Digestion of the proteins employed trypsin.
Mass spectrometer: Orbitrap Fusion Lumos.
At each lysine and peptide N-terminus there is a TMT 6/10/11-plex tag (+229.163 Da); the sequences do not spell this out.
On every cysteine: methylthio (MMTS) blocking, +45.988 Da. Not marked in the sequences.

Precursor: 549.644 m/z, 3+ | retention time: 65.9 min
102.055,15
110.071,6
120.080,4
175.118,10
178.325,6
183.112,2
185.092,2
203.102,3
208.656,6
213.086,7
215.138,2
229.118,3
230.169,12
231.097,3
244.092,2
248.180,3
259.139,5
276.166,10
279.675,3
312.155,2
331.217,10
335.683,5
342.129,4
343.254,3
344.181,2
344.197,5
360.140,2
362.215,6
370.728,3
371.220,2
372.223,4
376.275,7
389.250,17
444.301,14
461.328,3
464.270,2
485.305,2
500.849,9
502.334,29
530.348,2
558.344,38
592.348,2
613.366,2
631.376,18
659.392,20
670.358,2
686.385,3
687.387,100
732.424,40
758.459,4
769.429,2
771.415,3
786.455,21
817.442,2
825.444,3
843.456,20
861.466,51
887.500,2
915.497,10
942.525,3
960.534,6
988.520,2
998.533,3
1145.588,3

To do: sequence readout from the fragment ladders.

For the precursor at m/z 549.644 in charge state 3+, the neutral mass is 1645.910 Da.

y series, read from the C-terminus, starting from water plus a proton (19.018):
y1 175.118: +156.100 = R
y2 276.166: +101.048 = T
y3 389.250: +113.084 = L/I
y4 502.334: +113.084 = L/I
y5 631.376: +129.042 = tentatively E
y6 732.424: +101.048 = T
y7 861.466: +129.042 = E
y8 960.534: +99.068 = V
Whole peptide (MH+) minus the last y ion: 686.38 = an unassigned stretch

Reading from the N-terminal end, the b series starts at a proton (1.007):
b1 331.217: +330.210 = T with the terminal +229.16
b2 444.301: +113.084 = L/I
b3 558.344: +114.043 = N
b4 687.387: +129.043 = E
b5 786.455: +99.068 = V
b6 915.497: +129.042 = E
b8 1145.588: +230.091 = a gap that fits E + T, or M + V (order open)

Reading, N- to C-terminus: TLNEVET<gap 129.042>LLTR (unresolved stretches are given as masses). Any L could be I.

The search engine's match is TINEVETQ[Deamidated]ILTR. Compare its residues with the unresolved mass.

- Q[Deamidated]: calculated 129.043, observed 129.042
Whole peptide: calculated 1645.909 Da, measured 1645.910.

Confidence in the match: 99%
Labelled peaks:
* 102.055 = imm. E
* 175.118 = y_1
* 203.102 = internal ET-CO
* 213.086 = internal ET-H2O
* 215.138 = internal LT
* 229.118 = internal EV
* 230.169 = whole tag
* 231.097 = internal ET
* 244.092 = internal NE
* 259.139 = y_2-NH3
* 276.166 = y_2
* 331.217 = b_1
* 342.129 = internal ETQ[Deamidated]-H2O
* 344.181 = internal TQ[Deamidated]I
* 360.140 = internal ETQ[Deamidated]
* 372.223 = y_3-NH3
* 389.250 = y_3
* 444.301 = b_2
* 485.305 = y_4-NH3
* 502.334 = y_4
* 530.348 = a_3
* 558.344 = b_3
* 613.366 = y_5-H2O
* 631.376 = y_5
* 659.392 = a_4
* 670.358 = b_4-NH3
* 687.387 = b_4
* 732.424 = y_6
* 758.459 = a_5
* 769.429 = b_5-NH3
* 786.455 = b_5
* 843.456 = y_7-H2O
* 861.466 = y_7
* 887.500 = a_6
* 915.497 = b_6
* 942.525 = y_8-H2O
* 960.534 = y_8
* 998.533 = b_7-H2O
* 1145.588 = b_8